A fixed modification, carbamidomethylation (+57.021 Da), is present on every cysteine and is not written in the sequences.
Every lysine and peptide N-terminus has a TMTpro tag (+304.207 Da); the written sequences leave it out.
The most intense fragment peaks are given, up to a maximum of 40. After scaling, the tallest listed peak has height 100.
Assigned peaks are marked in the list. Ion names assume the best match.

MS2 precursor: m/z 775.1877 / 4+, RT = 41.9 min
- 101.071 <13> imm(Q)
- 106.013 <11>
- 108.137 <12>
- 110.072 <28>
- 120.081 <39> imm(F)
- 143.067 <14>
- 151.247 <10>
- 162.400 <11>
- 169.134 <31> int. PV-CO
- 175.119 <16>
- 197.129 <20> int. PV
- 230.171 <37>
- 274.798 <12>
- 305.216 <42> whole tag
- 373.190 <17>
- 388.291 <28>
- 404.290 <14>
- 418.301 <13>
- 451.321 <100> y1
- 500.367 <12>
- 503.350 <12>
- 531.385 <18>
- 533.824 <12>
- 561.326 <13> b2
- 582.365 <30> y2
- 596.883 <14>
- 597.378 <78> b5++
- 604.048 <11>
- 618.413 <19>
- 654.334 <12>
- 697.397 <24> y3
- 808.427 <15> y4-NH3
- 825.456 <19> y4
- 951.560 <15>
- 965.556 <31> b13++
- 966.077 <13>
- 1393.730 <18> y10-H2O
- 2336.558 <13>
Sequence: QQSIKPGPELGGEFPVQDMK
Confidence: 90%
Not ruled out: none found
Mass error: +3.8 ppm | Matched intensity: 56% | Bonds covered: 7 of 19 | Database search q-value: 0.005 | From protein: MAP kinase-activating death domain protein (Madd, Q80U28) | Position in protein: 1529-1548 | Organism: Mus musculus | Residues the ladder does not order: Q1-Q2, S3-K5, P6-E13, F14-V16

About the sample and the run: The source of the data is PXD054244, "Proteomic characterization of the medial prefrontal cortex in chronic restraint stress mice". This sample is of Mus musculus origin. Proteins were proteolysed with trypsin. The peptides were measured on Orbitrap Fusion Lumos.